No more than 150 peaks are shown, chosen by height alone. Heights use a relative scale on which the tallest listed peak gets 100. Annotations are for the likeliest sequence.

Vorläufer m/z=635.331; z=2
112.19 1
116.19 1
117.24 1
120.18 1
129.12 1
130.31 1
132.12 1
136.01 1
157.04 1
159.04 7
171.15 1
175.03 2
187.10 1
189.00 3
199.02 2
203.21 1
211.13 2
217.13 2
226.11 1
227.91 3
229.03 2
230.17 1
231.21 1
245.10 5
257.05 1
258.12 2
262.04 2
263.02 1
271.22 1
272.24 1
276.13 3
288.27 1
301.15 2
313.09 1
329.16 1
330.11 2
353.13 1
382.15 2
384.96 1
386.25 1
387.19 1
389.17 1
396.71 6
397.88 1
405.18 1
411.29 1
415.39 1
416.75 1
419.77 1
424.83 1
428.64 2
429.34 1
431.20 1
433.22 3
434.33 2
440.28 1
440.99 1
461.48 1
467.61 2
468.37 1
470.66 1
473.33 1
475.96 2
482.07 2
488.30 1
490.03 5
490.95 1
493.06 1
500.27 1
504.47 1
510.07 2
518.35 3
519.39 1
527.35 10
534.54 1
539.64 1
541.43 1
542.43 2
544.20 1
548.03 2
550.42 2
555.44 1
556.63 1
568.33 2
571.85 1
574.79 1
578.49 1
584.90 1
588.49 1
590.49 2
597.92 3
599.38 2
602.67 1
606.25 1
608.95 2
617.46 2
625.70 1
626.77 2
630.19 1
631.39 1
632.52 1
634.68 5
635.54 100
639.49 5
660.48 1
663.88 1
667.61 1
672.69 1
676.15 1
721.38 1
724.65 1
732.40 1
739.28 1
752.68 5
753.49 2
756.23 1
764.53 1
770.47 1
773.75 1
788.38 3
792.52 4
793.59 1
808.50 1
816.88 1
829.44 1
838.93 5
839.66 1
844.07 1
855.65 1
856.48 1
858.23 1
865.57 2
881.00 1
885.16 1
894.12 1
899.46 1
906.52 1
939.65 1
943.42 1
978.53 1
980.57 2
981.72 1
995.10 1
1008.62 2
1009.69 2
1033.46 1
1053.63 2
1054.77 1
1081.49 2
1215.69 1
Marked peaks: [(175.03, "y1 +R"), (440.28, "y4 +HAG"), (568.33, "y5 +Q"), (639.49, "y6 +A"), (752.68, "y7 +L"), (865.57, "y8 +L"), (980.57, "y9 +D"), (1081.49, "y10 +T"), (541.43, "y10²⁺"), (189.00, "b2 +ST"), (405.18, "b4 +TD"), (518.35, "b5 +L"), (631.39, "b6 +L"), (171.15, "b2-H2O"), (272.24, "b3-H2O"), (387.19, "b4-H2O"), (500.27, "b5-H2O"), (262.04, "a3"), (519.39, "b5 M+1"), (753.49, "y7 M+1"), (981.72, "y9 M+1")]
Proposed sequence: STTDLLAQHAGR
Chance of being right: 99%
Modified residues: none
Calculated monoisotopic mass: 1268.6473 Da
Share of listed intensity explained: 12%
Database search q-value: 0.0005
Precursor neutral mass: 1268.647 Da

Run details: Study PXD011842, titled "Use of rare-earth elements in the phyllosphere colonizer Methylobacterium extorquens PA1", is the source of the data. Sample origin: Methylorubrum extorquens PA1. The sample: strain: PA1; material: bacterial cells. The peptides come from proteins digested with trypsin. Note that the data were acquired on Orbitrap Fusion with HCD fragmentation. Low-resolution MS/MS; allow 0.5 m/z on fragment masses.